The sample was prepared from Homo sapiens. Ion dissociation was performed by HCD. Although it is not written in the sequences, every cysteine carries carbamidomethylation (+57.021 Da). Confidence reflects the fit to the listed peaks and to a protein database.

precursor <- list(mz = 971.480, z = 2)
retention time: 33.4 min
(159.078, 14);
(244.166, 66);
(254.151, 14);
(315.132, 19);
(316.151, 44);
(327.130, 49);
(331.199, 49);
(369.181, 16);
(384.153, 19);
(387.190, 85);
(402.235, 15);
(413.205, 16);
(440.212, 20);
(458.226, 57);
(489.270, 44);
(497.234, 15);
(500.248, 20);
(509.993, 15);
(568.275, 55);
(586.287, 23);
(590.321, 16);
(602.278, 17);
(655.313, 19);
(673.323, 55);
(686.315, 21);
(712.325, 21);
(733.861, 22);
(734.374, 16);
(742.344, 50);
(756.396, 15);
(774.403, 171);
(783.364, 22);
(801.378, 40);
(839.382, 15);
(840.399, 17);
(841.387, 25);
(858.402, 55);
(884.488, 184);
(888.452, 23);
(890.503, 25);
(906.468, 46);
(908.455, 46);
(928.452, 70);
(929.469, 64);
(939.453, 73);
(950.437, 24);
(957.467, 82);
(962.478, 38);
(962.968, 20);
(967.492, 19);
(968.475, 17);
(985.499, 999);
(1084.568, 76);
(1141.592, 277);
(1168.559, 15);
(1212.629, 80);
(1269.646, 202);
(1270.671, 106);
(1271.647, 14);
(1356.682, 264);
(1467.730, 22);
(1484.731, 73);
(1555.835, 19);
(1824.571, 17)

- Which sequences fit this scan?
  ASIDAQSGAGVPNPSTSASPK
How sure: 0.90
Alternatives: none found

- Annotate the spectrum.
  159.078 b2; 244.166 y2; 254.151 b3-H2O; 315.132 int(DAQ); 316.151 int(SID); 331.199 y3; 369.181 b4-H2O; 387.190 b4; 402.235 y4; 440.212 b5-H2O; 458.226 b5; 489.270 y5; 568.275 b6-H2O; 586.287 b6; 590.321 y6; 655.313 b7-H2O; 673.323 b7; 712.325 b8-H2O; 756.396 y8-H2O; 774.403 y8; 783.364 b9-H2O; 801.378 b9; 858.402 b10; 888.452 y9; 929.469 a11; 939.453 b11-H2O; 957.467 b11; 962.478 precursor-H2O++; 962.968 precursor-NH3++; 967.492 y10-H2O; 968.475 y10-NH3; 985.499 y10; 1084.568 y11; 1141.592 y12; 1168.559 b13; 1212.629 y13; 1269.646 y14; 1356.682 y15; 1484.731 y16

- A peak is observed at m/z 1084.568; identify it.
  mz=1084.568; ion=y11; description=the last 11 residues (VPNPSTSASPK), charge 1+

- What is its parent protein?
  NAD-dependent protein deacetylase sirtuin-2 (SIRT2, Q8IXJ6), residues 350 to 370.

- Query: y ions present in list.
  y2, y3, y4, y5, y6, y8, y9, y10, y11, y12, y13, y14, y15 and y16.